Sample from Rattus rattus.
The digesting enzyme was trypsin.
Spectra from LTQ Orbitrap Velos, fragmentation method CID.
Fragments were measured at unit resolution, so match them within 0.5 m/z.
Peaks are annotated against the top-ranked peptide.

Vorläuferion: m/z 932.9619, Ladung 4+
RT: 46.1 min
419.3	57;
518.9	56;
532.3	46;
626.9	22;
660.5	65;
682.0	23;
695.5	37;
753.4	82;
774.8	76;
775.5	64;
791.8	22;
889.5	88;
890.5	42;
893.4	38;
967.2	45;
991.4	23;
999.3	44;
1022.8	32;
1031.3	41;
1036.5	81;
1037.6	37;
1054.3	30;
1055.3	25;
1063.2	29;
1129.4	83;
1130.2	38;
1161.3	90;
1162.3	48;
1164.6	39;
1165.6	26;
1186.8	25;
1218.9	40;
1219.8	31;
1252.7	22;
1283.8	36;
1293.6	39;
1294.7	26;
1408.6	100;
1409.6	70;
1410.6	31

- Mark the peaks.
  - 1252.7: y7
- 626.9: y7++
- 695.5: y8++
- 999.3: y13++
- 1063.2: y14++
- 1161.3: y16++
- 774.8: y16+++
- 1218.9: y17++
- 419.3: b1
- 532.3: b2
- 660.5: b3
- 775.5: b4
- 889.5: b5
- 1036.5: b6
- 1164.6: b7
- 1293.6: b8
- 1408.6: b9
- 1054.3: y14-H2O++
- 890.5: b5 iso1
- 1037.6: b6 iso1
- 1165.6: b7 iso1
- 1294.7: b8 iso1
- 1409.6: b9 iso1

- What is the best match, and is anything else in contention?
  [iTRAQ8plex]-NLQDNFQEDPVQM[Oxidation]SM[Oxidation]IIHNC[Carbamidomethyl]LK[iTRAQ8plex]EER (prob. 99%)

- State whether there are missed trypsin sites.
  Yes, 1; the enzyme did not cut after K22.